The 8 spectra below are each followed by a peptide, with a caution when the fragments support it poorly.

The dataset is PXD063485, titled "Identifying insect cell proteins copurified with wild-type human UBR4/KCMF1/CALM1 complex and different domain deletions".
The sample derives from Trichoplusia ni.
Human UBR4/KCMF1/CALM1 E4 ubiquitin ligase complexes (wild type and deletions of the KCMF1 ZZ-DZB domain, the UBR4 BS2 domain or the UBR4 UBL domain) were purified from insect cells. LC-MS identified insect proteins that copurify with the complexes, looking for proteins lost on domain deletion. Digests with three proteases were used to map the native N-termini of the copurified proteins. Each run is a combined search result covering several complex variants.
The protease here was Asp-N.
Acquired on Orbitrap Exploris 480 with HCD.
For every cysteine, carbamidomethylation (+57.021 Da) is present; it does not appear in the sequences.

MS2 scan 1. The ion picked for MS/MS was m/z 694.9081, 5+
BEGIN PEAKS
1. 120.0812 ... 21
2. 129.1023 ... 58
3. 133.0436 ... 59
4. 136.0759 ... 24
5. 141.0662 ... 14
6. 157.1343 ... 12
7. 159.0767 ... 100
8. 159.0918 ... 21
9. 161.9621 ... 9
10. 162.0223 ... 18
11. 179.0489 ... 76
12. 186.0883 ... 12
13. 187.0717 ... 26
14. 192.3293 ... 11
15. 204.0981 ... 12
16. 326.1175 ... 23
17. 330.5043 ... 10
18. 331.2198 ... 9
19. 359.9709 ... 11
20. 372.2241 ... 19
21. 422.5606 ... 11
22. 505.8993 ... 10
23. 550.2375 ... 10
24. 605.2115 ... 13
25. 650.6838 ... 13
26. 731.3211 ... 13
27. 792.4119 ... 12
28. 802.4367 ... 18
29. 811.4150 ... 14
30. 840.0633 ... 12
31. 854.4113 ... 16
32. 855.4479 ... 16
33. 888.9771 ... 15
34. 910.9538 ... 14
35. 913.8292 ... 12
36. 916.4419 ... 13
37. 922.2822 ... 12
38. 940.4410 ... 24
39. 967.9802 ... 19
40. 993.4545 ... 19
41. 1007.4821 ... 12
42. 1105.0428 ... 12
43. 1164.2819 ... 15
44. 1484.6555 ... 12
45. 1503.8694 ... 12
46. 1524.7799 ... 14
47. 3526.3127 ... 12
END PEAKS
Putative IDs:
* DACEEWYHGDCINISEREAKYIKNYFC (fairly high)
Monoisotopic mass: 3469.4802 Da
Bonds covered: 7 of 26
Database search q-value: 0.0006
Protein: CXXC-type zinc finger protein 1 (LOC113498880, A0A7E5W2I5)
Residues whose order the peaks leave open: D1-A2, C3-I12, S15-I22, K23-Y25
Annotation:
y1: 179.0489
y2: 326.1175
y5: 731.3211
y13^2: 854.4113
y14^2: 910.9538
y15^2: 967.9802
b2: 187.0717
a2: 159.0767
immonium F: 120.0812
immonium C(cam): 133.0436
immonium Y: 136.0759
immonium W: 159.0918

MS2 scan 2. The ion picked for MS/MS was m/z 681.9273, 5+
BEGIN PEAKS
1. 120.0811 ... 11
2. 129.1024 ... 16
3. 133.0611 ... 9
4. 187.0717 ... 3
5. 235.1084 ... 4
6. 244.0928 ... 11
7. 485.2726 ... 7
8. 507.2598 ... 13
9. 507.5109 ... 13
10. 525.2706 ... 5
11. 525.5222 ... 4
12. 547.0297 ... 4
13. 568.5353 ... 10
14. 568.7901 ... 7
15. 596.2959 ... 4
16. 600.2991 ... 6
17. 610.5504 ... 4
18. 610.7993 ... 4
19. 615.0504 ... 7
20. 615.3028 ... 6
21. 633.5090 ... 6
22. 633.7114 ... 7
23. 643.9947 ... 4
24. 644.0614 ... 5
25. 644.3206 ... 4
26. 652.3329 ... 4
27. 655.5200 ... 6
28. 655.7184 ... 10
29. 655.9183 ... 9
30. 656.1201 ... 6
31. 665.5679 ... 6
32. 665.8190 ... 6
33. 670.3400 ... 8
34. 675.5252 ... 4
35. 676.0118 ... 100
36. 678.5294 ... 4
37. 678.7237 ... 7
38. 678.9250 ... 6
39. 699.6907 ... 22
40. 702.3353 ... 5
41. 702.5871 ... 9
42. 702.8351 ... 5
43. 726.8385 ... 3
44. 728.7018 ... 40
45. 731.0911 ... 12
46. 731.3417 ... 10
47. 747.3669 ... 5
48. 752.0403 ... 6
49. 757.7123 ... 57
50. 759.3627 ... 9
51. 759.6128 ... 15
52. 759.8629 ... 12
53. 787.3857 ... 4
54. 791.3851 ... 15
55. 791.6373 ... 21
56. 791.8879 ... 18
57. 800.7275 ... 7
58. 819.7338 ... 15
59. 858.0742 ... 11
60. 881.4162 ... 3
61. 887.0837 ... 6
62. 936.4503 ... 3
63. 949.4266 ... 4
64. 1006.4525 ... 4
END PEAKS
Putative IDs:
* DQKLDFSDGESSAPNKGGPRSGGNRASVESERA (fairly high)
Monoisotopic mass: 3404.5941 Da
Bonds covered: 11 of 32
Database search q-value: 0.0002
Protein: Protein PRRC2C-like (LOC113493000, A0A7E5VE28)
Residues whose order the peaks leave open: D1-Q2, K3-L4, P14-A33
Annotation:
y20^3: 676.0118
y21^3: 699.6907
y22^3: 728.7018
y23^3: 757.7123
y24^3: 800.7275
y25^3: 819.7338
y26^3: 858.0742
y27^3: 887.0837
b2: 244.0928
b4: 485.2726
b5: 600.2991
b6: 747.3669
b8: 949.4266
b9: 1006.4525
y7-H2O: 759.3627
int GE: 187.0717
int FS: 235.1084
immonium F: 120.0811

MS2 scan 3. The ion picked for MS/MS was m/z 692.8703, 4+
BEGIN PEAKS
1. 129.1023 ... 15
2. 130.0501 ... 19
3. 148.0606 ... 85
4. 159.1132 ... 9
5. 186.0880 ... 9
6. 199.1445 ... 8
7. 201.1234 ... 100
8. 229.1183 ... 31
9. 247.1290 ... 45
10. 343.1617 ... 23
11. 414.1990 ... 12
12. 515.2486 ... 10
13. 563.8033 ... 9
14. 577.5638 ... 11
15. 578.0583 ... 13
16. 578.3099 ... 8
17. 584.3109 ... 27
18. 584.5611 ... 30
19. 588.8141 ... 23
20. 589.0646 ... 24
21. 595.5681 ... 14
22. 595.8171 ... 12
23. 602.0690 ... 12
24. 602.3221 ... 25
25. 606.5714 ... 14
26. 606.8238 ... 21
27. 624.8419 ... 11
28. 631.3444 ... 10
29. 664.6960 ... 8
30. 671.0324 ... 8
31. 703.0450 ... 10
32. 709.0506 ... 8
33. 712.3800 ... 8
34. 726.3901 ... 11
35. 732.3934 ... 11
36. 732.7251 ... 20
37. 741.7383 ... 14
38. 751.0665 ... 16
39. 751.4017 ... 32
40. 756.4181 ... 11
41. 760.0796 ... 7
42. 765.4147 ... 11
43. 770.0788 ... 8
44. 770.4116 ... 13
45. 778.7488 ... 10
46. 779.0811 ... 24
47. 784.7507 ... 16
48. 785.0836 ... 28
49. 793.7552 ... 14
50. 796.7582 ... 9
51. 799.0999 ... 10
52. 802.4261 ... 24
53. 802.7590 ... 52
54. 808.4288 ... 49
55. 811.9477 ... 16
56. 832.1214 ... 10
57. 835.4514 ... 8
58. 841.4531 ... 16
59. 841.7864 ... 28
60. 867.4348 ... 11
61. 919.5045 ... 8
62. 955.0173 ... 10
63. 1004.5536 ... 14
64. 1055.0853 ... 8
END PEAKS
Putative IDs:
* DINATPKEGRVIEAKSVFTGHTAVVE (fairly high)
Monoisotopic mass: 2767.4505 Da
Bonds covered: 11 of 25
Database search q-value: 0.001
Protein: Probable histone-binding protein Caf1 (LOC113509042, A0A7E5X604)
Residues whose order the peaks leave open: D1-I2, P6-E13, A14-K15, S16-H21
Annotation:
y1: 148.0606
y2: 247.1290
b2: 229.1183
b3: 343.1617
b4: 414.1990
b5: 515.2486
b13^2: 712.3800
b15^2: 811.9477
b21^3: 751.0665
b22^3: 784.7507
b23^3: 808.4288
b24^3: 841.4531
y1-H2O: 130.0501
y16-NH3^2: 835.4514
a2: 201.1234
b21^3 isotope: 751.4017
b22^3 isotope: 785.0836
b24^3 isotope: 841.7864

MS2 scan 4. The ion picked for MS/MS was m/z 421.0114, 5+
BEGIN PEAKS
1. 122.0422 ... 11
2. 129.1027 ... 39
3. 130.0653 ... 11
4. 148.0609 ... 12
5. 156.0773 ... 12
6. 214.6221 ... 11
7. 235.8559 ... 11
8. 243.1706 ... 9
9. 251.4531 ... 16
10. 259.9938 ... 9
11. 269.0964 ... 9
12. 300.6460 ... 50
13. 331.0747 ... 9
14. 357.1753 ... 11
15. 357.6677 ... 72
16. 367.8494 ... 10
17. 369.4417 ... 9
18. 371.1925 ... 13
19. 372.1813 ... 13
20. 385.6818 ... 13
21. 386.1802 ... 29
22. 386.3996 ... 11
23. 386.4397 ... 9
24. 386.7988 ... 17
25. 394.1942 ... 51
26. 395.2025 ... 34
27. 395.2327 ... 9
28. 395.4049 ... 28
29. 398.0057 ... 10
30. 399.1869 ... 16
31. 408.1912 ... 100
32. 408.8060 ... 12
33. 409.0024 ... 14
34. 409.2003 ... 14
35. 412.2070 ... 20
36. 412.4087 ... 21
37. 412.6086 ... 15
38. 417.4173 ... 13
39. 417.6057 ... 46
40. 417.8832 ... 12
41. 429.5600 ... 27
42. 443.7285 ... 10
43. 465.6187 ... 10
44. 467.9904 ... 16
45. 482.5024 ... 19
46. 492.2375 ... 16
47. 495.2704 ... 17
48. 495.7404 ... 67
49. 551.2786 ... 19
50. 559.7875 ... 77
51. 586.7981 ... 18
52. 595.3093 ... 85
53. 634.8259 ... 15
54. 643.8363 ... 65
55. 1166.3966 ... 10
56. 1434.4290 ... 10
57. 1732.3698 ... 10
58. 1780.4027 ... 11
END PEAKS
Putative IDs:
* DRRGDNTPAKAERRSWGE (fairly high)
Monoisotopic mass: 2100.0209 Da
Bonds covered: 9 of 17
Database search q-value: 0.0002
Residues whose order the peaks leave open: G4-D5, A11-G17
Annotation:
y1: 148.0609
y8^2: 495.7404
y9^2: 559.7875
y10^2: 595.3093
y11^2: 643.8363
y11^3: 429.5600
y17^5: 398.0057
b3^2: 214.6221
b5^2: 300.6460
b6^2: 357.6677
b7^2: 408.1912
b9^2: 492.2375
b10^3: 371.1925
y9-NH3^2: 551.2786
y10-NH3^2: 586.7981
y11-H2O^2: 634.8259
b7-H2O^2: 399.1869
parent-NH3^5: 417.6057

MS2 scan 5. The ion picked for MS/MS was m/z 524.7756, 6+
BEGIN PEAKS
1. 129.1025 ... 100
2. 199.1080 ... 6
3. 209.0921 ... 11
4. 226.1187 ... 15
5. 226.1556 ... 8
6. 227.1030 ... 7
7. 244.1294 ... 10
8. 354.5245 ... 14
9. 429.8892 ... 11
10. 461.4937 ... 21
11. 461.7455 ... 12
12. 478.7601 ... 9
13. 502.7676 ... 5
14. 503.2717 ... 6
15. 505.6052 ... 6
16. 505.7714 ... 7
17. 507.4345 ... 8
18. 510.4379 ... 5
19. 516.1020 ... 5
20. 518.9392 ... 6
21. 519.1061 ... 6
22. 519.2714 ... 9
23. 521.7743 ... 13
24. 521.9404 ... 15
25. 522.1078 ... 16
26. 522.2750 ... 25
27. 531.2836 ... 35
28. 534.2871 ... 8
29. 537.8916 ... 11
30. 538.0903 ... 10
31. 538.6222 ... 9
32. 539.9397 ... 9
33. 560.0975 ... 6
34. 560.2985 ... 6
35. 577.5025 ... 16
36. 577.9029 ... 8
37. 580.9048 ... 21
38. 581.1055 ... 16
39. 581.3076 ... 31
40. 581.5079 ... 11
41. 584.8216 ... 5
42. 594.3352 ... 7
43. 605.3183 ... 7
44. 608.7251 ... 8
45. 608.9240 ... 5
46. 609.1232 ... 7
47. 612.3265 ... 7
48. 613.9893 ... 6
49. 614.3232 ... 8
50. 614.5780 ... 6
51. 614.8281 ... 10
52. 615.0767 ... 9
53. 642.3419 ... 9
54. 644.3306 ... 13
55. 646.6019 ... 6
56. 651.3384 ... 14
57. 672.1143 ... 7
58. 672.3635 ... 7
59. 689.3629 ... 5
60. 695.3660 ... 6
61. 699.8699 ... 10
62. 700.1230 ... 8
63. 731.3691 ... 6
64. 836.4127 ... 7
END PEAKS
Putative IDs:
* DKSETKVERVEPKSDKPEPKTDRTEKS (fairly high)
Monoisotopic mass: 3142.6106 Da
Bonds covered: 9 of 26
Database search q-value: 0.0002
Protein: Uncharacterized protein LOC113496134 (LOC113496134, A0A7E5VRY9)
Residues whose order the peaks leave open: S3-E11, D15-K16, P17-E18, P19-K20, T21-S27
Annotation:
y7: 836.4127
y9^2: 531.2836
y9^3: 354.5245
y11^2: 644.3306
y11^3: 429.8892
y14^3: 539.9397
y26^6: 505.6052
b2: 244.1294
b11^2: 651.3384
b12^2: 699.8699
b14^3: 538.6222
y9-H2O^2: 522.2750
b2-H2O: 226.1187
b2-NH3: 227.1030
parent-H2O^6: 521.7743
parent-NH3^6: 521.9404
y26^6 isotope: 505.7714
parent-NH3^6 isotope: 522.1078

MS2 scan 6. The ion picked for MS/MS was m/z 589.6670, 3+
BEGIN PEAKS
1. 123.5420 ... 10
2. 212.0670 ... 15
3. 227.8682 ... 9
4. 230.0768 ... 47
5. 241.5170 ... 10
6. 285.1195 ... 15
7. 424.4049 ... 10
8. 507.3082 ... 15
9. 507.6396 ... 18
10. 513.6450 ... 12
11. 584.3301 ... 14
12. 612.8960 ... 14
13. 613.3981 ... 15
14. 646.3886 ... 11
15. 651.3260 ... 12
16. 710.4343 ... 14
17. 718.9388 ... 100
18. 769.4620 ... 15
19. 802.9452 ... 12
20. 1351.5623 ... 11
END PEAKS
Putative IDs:
* DNTPDTAQKHKKKKK (low)
Annotation:
y10^2: 612.8960
y12^2: 718.9388
y13^2: 769.4620
b2: 230.0768
y12-NH3^2: 710.4343
b2-H2O: 212.0670
y10^2 isotope: 613.3981

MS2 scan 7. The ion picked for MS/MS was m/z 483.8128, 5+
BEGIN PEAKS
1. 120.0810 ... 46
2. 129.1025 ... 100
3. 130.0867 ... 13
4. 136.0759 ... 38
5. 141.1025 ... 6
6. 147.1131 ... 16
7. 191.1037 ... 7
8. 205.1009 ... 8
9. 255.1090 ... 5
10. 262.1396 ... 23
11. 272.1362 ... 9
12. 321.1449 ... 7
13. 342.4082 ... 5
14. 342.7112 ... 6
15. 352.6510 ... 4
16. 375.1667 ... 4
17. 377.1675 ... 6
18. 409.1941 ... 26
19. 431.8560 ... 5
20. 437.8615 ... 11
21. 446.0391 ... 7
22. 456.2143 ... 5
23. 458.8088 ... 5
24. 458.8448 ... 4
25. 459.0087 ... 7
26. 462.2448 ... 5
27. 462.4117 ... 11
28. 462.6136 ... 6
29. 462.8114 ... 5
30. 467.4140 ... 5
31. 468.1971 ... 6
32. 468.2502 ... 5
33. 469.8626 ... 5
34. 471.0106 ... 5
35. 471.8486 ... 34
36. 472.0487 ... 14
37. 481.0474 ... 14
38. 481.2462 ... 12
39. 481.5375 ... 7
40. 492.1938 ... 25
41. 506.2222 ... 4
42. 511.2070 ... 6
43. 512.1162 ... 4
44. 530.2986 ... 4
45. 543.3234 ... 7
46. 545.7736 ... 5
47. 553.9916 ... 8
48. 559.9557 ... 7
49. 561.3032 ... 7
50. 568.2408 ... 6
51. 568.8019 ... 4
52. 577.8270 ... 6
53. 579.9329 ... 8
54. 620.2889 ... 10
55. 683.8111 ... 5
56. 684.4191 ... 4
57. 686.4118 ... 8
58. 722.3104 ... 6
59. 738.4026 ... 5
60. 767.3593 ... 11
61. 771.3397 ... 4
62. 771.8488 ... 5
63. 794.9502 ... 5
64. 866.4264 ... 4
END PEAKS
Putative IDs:
* DRHYCGKCHSTM(ox)VFKDDDK (high)
Monoisotopic mass: 2414.0202 Da
Bonds covered: 10 of 18
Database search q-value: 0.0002
Residues whose order the peaks leave open: D1-R2, Y4-T11
Annotation:
y1: 147.1131
y2: 262.1396
y3: 377.1675
y4: 492.1938
y5: 620.2889
y6: 767.3593
y7: 866.4264
b2: 272.1362
b3: 409.1941
b3^2: 205.1009
b11^3: 468.1971
y1-H2O: 129.1025
y1-NH3: 130.0867
b2-NH3: 255.1090
parent-CH4SO^5: 471.0106
int FKDD: 506.2222
immonium F: 120.0810
immonium Y: 136.0759

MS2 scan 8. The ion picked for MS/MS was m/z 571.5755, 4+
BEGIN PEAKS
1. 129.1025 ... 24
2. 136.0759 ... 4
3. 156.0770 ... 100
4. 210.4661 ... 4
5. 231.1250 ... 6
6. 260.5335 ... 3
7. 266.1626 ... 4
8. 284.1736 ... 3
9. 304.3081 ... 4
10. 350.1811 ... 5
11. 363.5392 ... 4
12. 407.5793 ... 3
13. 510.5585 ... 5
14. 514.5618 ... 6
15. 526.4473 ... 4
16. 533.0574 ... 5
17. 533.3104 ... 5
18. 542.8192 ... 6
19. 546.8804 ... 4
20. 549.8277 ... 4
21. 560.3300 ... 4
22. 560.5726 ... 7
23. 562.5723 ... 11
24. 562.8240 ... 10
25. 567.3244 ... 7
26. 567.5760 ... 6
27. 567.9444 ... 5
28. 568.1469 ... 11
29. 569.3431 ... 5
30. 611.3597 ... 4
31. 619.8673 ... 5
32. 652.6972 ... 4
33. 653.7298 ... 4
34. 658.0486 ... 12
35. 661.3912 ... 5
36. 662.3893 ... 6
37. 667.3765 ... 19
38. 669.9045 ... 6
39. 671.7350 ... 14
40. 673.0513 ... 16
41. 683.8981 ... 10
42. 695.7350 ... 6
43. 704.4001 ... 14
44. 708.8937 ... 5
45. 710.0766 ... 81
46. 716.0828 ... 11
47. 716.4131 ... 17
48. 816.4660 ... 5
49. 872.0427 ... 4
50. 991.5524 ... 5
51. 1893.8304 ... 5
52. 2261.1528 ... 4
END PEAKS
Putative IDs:
* DRDVGRLLIVTQTPARAHKH (fairly high)
Monoisotopic mass: 2282.2720 Da
Bonds covered: 8 of 19
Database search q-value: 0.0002
Protein: La-related protein 1-like (LOC113508673, A0A7E5X2W4)
Residues whose order the peaks leave open: R2-R6, L7-V10, P14-H18
Annotation:
y1: 156.0770
y2: 284.1736
y7: 816.4660
y19^4: 542.8192
b6^2: 350.1811
b10^2: 569.3431
b11^2: 619.8673
b12^2: 683.8981
b18^3: 667.3765
b19^3: 710.0766
y2-H2O: 266.1626
b10-H2O^2: 560.3300
b11-NH3^2: 611.3597
b18-H2O^2: 991.5524
parent-NH3^4: 567.3244
int PARAHK: 661.3912
parent-NH3^4 isotope: 567.5760